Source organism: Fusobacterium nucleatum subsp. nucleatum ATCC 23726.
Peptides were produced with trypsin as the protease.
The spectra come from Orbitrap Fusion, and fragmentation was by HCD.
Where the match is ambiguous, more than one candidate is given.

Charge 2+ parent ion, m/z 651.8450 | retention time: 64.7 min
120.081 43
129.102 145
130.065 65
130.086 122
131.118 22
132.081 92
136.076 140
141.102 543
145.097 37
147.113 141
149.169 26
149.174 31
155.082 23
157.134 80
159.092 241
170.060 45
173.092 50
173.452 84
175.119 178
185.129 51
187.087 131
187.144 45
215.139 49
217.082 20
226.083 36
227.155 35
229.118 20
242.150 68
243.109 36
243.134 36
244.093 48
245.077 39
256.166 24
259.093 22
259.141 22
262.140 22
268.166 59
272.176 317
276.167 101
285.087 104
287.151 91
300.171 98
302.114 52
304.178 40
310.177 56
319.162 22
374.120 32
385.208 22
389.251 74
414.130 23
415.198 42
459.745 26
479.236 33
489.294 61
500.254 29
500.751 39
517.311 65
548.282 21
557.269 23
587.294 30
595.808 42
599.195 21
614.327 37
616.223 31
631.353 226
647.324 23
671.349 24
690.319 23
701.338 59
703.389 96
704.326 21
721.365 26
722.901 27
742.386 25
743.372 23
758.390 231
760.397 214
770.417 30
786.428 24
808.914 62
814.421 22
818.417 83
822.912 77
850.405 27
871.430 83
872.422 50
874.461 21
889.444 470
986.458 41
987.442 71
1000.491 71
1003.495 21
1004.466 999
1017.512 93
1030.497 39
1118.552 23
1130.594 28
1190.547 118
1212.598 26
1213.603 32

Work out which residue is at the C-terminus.
Lysine [K].

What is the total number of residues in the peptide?
Length: 11 residues.

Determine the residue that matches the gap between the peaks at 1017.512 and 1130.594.
The residue mass of leucine or isoleucine (L/I) is 113.084, which matches the gap of 113.082.

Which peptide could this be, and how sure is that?
ATIQADVDRWK
ID confidence: secure, 99%

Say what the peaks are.
129.10 (y1-H2O), 130.09 (y1-NH3), 145.10 (a2), 147.11 (y1), 155.08 (b2-H2O), 159.09 (Imm-W), 173.09 (b2), 268.17 (b3-H2O), 489.29 (y3), 500.25 (y8-H2O++), 500.75 (y8-NH3++), 587.29 (y4-NH3), 703.39 (y5), 818.42 (y6), 872.42 (y7-NH3), 1000.49 (y8-NH3), 1017.51 (y8), 1130.59 (y9)
Further peaks fit a co-eluting peptide: LWDEENQITR (2+), giving 175.12 (y1), 276.17 (y2), 300.17 (b2), 389.25 (y3), 415.20 (b3), 517.31 (y4), 631.35 (y5), 760.40 (y6), 889.44 (y7), 1004.47 (y8), 1190.55 (y9)